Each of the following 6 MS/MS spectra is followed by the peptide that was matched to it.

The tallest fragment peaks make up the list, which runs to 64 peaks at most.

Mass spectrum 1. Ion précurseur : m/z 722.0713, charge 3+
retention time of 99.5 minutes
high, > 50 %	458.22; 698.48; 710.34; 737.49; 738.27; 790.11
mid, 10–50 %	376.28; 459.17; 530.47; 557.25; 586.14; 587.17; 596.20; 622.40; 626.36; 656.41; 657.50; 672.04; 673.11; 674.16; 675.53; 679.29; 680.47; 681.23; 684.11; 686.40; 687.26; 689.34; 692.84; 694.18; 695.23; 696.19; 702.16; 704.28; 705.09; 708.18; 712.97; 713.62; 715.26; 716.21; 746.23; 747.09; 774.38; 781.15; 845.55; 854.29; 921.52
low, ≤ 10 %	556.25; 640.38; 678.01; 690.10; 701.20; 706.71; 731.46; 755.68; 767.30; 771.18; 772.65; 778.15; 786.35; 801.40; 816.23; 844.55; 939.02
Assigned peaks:
| m/z | ion |
|---|---|
| 458.22 | y4 |
| 459.17 | y4 M+1 |
| 557.25 | b3-H2O |
| 586.14 | y5 |
| 673.11 | y6 |
| 674.16 | y6 M+1 |
| 689.34 | b4 |
| 716.21 | prec-H2O 3+ |
| 737.49 | b12-H2O 2+ |
| 746.23 | b12 2+ |
| 786.35 | y7 |
| 790.11 | b13 2+ |
Best hit: (tmt)-VFVNSLGLMSTLSQPVSR (90%)

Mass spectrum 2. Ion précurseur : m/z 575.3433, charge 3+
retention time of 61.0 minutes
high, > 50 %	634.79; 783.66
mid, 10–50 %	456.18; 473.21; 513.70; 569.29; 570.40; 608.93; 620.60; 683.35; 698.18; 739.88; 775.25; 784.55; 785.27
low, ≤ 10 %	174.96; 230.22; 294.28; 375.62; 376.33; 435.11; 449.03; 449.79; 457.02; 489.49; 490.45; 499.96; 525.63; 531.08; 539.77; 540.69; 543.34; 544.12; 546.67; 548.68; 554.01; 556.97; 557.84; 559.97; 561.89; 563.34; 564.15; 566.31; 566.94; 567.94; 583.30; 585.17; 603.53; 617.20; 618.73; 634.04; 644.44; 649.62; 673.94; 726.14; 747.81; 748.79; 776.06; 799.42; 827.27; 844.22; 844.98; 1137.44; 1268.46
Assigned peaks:
| m/z | ion |
|---|---|
| 294.28 | b1 2+ |
| 375.62 | b2 2+ |
| 456.18 | y4 |
| 457.02 | y4 M+1 |
| 513.70 | b4 2+ |
| 569.29 | y9 2+ |
| 634.79 | b6 2+ |
| 683.35 | b7 2+ |
| 698.18 | y6 |
| 739.88 | b8 2+ |
| 775.25 | b9 2+ |
Best hit: (tmt)-K(tmt)YFELEPLAR (99%)

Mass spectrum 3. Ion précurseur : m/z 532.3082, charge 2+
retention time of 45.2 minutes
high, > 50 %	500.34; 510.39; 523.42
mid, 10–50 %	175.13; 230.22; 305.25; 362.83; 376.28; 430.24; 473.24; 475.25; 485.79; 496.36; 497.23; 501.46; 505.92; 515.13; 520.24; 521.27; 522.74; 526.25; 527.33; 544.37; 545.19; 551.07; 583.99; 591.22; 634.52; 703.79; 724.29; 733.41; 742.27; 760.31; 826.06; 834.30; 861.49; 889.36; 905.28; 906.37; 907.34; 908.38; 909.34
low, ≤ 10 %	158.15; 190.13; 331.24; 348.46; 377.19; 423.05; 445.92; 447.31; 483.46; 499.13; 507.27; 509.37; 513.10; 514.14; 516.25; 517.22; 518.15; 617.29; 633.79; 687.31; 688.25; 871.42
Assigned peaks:
| m/z | ion |
|---|---|
| 158.15 | y1-NH3 |
| 175.13 | y1 |
| 331.24 | b1 |
| 423.05 | y3 |
| 430.24 | b2 |
| 520.24 | y4 |
| 523.42 | prec-H2O 2+ |
| 526.25 | b3-H2O |
| 527.33 | b3-NH3 |
| 544.37 | b3 |
| 545.19 | b3 M+1 |
| 617.29 | y5-NH3 |
| 724.29 | b5-H2O |
| 733.41 | y6 |
| 742.27 | b5 |
| 871.42 | b6-H2O |
| 889.36 | b6 |
Best hit: (tmt)-TVNPTFR (99%)

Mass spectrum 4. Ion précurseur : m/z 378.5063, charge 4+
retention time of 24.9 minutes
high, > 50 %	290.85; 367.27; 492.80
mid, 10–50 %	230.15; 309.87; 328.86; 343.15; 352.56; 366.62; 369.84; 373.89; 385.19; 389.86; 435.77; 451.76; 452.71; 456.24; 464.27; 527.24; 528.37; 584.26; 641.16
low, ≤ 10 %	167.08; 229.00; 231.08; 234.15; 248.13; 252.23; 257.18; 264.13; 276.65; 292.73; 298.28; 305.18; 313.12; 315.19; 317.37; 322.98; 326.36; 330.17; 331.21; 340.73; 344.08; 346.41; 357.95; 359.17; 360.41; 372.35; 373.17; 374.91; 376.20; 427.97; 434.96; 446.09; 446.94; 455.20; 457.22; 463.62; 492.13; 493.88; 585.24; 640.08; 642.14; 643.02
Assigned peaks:
| m/z | ion |
|---|---|
| 292.73 | b4 2+ |
| 309.87 | y4 3+ |
| 328.86 | y5 3+ |
| 343.15 | b1 |
| 352.56 | y6 3+ |
| 359.17 | y1-NH3 |
| 367.27 | y2 2+ |
| 373.89 | prec-H2O 4+ |
| 376.20 | y1 |
| 389.86 | b6 2+ |
| 435.77 | y3 2+ |
| 456.24 | b2 |
| 457.22 | b2 M+1 |
| 464.27 | y4 2+ |
| 492.80 | y5 2+ |
| 527.24 | b3 |
| 528.37 | y6 2+ |
| 584.26 | b4 |
| 585.24 | b4 M+1 |
Best hit: (tmt)-LLAGGHK(tmt)K(tmt) (99%)

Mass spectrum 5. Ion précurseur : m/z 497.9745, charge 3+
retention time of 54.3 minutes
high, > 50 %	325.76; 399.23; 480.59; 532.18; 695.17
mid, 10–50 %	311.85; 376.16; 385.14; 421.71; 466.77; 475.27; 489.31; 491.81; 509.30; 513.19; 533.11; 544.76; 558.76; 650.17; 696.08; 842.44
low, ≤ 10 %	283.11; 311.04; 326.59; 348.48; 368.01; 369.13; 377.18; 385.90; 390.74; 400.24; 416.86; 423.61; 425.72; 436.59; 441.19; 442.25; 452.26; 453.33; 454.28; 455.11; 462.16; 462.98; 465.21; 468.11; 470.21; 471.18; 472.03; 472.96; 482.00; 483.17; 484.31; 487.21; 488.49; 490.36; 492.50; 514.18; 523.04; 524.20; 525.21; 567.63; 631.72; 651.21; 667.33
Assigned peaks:
| m/z | ion |
|---|---|
| 325.76 | b4 2+ |
| 376.16 | y1 |
| 377.18 | y1 M+1 |
| 399.23 | b5 2+ |
| 421.71 | y5 2+ |
| 475.27 | y2 |
| 480.59 | b6 2+ |
| 491.81 | prec-H2O 3+ |
| 509.30 | b7 2+ |
| 513.19 | b3 |
| 532.18 | y3 |
| 533.11 | y3 M+1 |
| 558.76 | b8 2+ |
| 650.17 | b4 |
| 651.21 | b4 M+1 |
| 695.17 | y4 |
| 696.08 | y4 M+1 |
| 842.44 | y5 |
Best hit: (tmt)-VLAHFYGVK(tmt) (99%)

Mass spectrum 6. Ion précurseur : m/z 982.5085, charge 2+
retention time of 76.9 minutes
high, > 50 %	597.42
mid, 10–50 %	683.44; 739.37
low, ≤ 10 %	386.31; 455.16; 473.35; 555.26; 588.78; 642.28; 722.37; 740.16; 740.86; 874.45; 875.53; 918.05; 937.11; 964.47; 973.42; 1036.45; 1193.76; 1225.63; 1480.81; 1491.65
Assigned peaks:
| m/z | ion |
|---|---|
| 597.42 | y8 2+ |
| 683.44 | y10 2+ |
| 739.37 | y6 |
| 874.45 | y14 2+ |
| 973.42 | prec-H2O 2+ |
| 1193.76 | y8 |
| 1225.63 | b10 |
Best hit: (ac)-SSPGIDGDPK(tmt)PPC(cam)LPR (90%)

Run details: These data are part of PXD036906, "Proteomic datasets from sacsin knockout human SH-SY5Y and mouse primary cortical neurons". The sample originates from Mus musculus. Digest: trypsin. These are CID spectra. Fragments were measured at unit resolution, so match them within 0.5 m/z.